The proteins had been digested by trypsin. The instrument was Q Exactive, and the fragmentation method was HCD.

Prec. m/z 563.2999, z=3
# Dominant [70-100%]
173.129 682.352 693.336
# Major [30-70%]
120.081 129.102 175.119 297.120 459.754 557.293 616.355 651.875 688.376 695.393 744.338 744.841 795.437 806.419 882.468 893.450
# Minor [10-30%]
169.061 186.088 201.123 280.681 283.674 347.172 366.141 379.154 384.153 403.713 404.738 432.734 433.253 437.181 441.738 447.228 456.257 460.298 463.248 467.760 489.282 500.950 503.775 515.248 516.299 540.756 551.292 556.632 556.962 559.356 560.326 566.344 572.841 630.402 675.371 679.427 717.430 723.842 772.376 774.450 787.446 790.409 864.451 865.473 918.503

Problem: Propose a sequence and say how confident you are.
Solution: LRDAPELSLETC(+57.02)KR (99%)

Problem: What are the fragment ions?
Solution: 175.12 -> y1; 463.25 -> y3; 693.34 -> y5; 347.17 -> y5++; 806.42 -> y6; 403.71 -> y6++; 893.45 -> y7; 447.23 -> y7++; 503.78 -> y8++; 456.26 -> b4; 682.35 -> b6; 795.44 -> b7; 882.47 -> b8; 441.74 -> b8++; 864.45 -> b8-H2O; 432.73 -> b8-H2O++; 557.29 -> precursor-H2O+++

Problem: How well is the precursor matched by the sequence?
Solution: Error in ppm: +3.3 (calculated m/z 563.2980).